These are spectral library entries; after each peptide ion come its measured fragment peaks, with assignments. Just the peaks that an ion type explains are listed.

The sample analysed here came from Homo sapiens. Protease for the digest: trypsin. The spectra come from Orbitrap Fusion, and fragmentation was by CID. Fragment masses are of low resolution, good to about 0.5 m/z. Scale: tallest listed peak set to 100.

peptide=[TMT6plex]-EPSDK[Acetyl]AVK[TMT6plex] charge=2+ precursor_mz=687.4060
	331.32   18 (a1)
	359.19   47 (b1)
	376.24   29 (y1)
	460.11   12 (y6++)
	475.34   17 (y2)
	508.42   19 (y7++)
	546.37   11 (y3)
	658.38   84 (b4)
	678.44   34 (prec-H2O++)
	716.39   60 (y4)
	717.37   6 (y4 iso1)
	828.30   7 (b5)
	831.38   5 (y5)
	899.42   12 (b6)
	998.47   17 (b7)
	1015.65   100 (y7)
Confidence in the match: very high

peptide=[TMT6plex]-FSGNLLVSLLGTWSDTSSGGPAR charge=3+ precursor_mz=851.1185
	457.29   69 (y5)
	544.25   63 (y6)
	639.79   92 (y13++)
	716.41   49 (b12++)
	732.33   50 (y8)
	748.35   25 (b5)
	934.41   91 (y10)
	960.81   85 (b16++ or b7)
	995.77   100 (b17-H2O++)
	1004.84   25 (b17++)
	1039.09   59 (b18-H2O++)
	1120.50   27 (y11)
	1160.67   36 (b9)
	1273.77   30 (b10)
Confidence in the match: very high

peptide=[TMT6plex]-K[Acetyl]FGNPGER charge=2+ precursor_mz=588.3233
	175.16   10 (y1)
	372.27   15 (a1)
	400.23   39 (b1)
	441.19   24 (y4-NH3)
	458.21   22 (y4)
	501.45   8 (b7++)
	547.33   15 (b2)
	572.33   33 (y5)
	576.35   9 (a3)
	579.38   62 (prec-H2O++)
	604.26   9 (b3)
	629.21   13 (y6)
	718.47   100 (b4)
	776.31   49 (y7)
	872.37   9 (b6)
	1001.56   48 (b7)
Confidence in the match: very high

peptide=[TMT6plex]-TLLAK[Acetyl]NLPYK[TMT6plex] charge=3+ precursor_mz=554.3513
	318.71   14 (y3++)
	375.27   3 (y4++)
	376.29   11 (y1)
	377.26   2 (y1 iso1)
	399.79   5 (b5++)
	456.86   14 (b6++)
	513.55   100 (b7++)
	539.33   10 (y2)
	562.30   14 (b8++)
	636.39   47 (y3)
	637.52   6 (y3 iso1)
	643.31   2 (b9++)
	798.49   2 (b5)
	912.53   4 (b6)
	1025.58   4 (b7)
	1026.59   2 (b7 iso1)
Confidence in the match: very high

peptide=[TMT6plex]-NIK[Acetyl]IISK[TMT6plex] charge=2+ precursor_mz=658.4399
	344.23   50 (b1)
	376.27   27 (y1)
	457.26   44 (b2)
	463.27   66 (y2)
	576.37   67 (y3)
	627.48   100 (b3)
	649.69   98 (prec-H2O++)
	689.43   65 (y4)
	740.38   60 (b4)
	741.31   10 (b4 iso1)
	853.47   40 (b5)
	854.52   7 (b5 iso1)
	859.64   78 (y5)
	940.62   19 (b6)
	972.55   38 (y6)
Confidence in the match: very high

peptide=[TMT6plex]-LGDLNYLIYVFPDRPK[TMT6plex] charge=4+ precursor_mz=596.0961
	376.46   25 (y1)
	421.40   12 (y5++)
	455.48   8 (y2-H2O or y9+++)
	494.89   37 (y6++)
	515.30   8 (b3)
	544.44   42 (y7++)
	547.68   9 (y11+++)
	566.50   57 (b8++)
	625.96   100 (y8++)
	628.59   7 (b4)
	682.65   71 (y9++)
	697.47   27 (b10++)
	739.35   7 (y10++)
	742.62   20 (b5)
	762.09   10 (b11-H2O++)
	770.92   11 (b11++)
	905.54   14 (b6)
	1018.55   10 (b7)
Confidence in the match: very high